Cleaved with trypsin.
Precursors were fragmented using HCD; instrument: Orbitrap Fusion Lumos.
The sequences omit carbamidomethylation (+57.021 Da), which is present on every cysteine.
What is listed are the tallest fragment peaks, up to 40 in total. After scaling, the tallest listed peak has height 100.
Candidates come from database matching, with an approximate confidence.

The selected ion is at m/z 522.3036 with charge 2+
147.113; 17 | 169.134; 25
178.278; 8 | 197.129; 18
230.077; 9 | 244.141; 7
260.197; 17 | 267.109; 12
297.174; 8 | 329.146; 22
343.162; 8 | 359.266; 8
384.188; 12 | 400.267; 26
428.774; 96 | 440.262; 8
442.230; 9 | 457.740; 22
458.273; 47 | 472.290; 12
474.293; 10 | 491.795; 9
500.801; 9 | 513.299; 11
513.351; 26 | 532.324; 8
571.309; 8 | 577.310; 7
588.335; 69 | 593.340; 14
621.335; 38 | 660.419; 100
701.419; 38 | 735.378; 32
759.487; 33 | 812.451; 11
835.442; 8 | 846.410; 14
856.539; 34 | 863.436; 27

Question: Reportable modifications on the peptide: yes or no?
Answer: Yes - carbamylation on the N-terminus.

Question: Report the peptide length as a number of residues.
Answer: Residue count: 9.

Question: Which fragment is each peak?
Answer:
660.419 y5
428.774 y7²⁺
856.539 y7
759.487 y6
513.351 y4
400.267 y3
169.134 internal PV-CO
197.129 internal PV
147.113 y1
384.188 b4
267.109 b3-H2O
472.290 y8²⁺
513.299 precursor-H2O²⁺

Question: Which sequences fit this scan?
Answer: (+43.01)-GSPVFLPRK, 0.90

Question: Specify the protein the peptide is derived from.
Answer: Cyclin-dependent kinase 12 (CDK12, Q9NYV4, Homo sapiens), residues 422 to 430.

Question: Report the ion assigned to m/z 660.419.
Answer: The ion y5 accounts for m/z 660.419: the last 5 residues (FLPRK), charge 1+.

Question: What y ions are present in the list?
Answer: y1, y3, y4, y5, y6, y7 and y8.

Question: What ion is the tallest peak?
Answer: Peak at m/z 660.419, assigned y5: the last 5 residues (FLPRK), charge 1+.